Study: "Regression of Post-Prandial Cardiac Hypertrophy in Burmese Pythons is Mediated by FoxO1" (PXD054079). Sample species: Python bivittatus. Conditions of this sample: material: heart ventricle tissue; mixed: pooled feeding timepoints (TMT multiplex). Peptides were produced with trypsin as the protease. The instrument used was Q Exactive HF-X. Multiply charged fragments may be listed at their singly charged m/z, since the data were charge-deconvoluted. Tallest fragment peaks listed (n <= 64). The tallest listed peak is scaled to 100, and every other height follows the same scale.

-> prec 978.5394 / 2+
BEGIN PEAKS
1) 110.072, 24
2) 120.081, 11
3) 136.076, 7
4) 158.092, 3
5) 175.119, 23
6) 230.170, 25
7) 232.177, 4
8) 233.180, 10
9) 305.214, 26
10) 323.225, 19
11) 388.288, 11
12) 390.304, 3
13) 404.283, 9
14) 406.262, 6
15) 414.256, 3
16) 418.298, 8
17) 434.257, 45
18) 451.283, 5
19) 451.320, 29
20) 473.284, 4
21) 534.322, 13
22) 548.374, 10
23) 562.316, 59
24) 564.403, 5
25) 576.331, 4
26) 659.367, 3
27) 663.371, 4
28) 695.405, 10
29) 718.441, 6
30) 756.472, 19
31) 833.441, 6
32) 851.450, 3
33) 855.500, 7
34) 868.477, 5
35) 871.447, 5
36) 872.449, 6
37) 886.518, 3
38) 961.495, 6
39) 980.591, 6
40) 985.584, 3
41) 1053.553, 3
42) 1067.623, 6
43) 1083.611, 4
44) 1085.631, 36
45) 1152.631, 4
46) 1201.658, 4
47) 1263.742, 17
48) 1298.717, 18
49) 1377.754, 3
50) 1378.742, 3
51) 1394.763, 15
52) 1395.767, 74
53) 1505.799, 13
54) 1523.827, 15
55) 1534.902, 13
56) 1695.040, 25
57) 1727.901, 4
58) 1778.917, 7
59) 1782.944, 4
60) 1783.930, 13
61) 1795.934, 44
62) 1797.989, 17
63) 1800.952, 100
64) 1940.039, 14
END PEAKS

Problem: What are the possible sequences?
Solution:
1. [+304.2071]-EQPPDTVEGLLNALR, near certain

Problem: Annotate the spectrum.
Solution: 158.092 (y(1)-NH3), 175.119 (y(1)), 305.214 (cleaved tag), 406.262 (a(1)), 434.257 (b(1)), 473.284 (y(4)), 534.322 (a(2)), 562.316 (b(2)), 659.367 (b(3)), 756.472 (y(7)), 871.447 (b(5)), 1053.553 (b(7)-H2O), 1067.623 (y(10)-H2O), 1085.631 (y(10)), 1394.763 (y(13)), 1505.799 (y(14)-NH3)

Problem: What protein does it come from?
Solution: Protein FAM49A isoform X1 (LOC103067338, A0A9F2R6S3), residues 290 to 304.

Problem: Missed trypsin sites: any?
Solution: None.

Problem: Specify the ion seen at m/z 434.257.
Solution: The peak at m/z 434.257 is b(1): the first residue (E), charge 1+.